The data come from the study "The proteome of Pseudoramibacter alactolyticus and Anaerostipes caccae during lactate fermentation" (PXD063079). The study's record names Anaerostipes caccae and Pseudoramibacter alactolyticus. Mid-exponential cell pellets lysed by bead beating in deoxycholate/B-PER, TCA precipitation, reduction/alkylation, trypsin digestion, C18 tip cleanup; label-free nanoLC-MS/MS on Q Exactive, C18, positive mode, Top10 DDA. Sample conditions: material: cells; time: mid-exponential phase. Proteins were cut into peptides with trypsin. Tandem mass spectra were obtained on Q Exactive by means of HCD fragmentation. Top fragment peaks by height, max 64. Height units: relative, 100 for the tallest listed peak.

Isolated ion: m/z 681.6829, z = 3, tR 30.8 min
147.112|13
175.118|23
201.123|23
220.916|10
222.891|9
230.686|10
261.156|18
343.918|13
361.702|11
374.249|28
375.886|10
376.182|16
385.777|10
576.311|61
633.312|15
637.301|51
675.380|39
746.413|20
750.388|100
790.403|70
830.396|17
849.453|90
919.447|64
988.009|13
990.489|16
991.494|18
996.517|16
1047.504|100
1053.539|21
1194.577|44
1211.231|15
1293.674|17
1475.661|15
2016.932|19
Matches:
* GGAGHGSLIVFGAEDVSDAKR (confident)
Precursor mass error: +4.3 ppm
Intensity explained: 75%
Bonds covered: 11 of 20
Protein match: BMC domain protein (HMP0721_2479, E6MKE3)
Species: Pseudoramibacter alactolyticus
Neutral mass: 2042.027 Da
Order not shown by the fragments: G1-L8, S17-D18, A19-K20
Assignments:
147.112|13 [?]
175.118|23 [y1]
201.123|23 [SL internal]
220.916|10 [?]
222.891|9 [?]
230.686|10 [?]
261.156|18 [?]
343.918|13 [?]
361.702|11 [?]
374.249|28 [y3]
375.886|10 [?]
376.182|16 [?]
385.777|10 [?]
576.311|61 [y5]
633.312|15 [?]
637.301|51 [b8]
675.380|39 [y6]
746.413|20 [?]
750.388|100 [b9]
790.403|70 [y7]
830.396|17 [?]
849.453|90 [b10]
919.447|64 [y8]
988.009|13 [?]
990.489|16 [y9]
991.494|18 [y9 M+1]
996.517|16 [b11]
1047.504|100 [y10]
1053.539|21 [b12]
1194.577|44 [y11]
1211.231|15 [?]
1293.674|17 [?]
1475.661|15 [?]
2016.932|19 [?]